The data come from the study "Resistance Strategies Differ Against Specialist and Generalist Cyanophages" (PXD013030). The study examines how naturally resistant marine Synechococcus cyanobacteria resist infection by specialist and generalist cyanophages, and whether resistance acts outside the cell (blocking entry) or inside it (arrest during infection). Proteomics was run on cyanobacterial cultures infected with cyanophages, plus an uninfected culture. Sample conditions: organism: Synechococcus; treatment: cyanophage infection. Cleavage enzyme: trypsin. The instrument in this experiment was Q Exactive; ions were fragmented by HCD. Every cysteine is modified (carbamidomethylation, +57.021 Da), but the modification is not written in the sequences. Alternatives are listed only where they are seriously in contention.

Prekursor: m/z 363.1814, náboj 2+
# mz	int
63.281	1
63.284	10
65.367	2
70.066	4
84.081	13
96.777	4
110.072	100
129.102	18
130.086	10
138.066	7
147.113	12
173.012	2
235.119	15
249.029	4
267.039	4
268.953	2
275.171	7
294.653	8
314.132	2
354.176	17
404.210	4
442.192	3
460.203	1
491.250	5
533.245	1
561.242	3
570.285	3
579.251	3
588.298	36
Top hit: HPSEGAK
Est. probability: 0.99
Modifications: none
Theoretical neutral mass: 724.3504 Da
Precursor mass error: -3.0 ppm
Measured neutral mass: 724.348 Da
Order not shown by the fragments: G5-A6
Annotation:
mz,ion
110.072,immonium H
588.298,y6
129.102,y1-18
354.176,precursor-18^2+
235.119,b2
84.081,immonium K-17
147.113,y1
130.086,y1-17
294.653,y6^2+
275.171,y3
491.250,y5
70.066,immonium P
404.210,y4
579.251,b6
442.192,int. PSEGA
561.242,b6-18
570.285,y6-18
314.132,int. PSE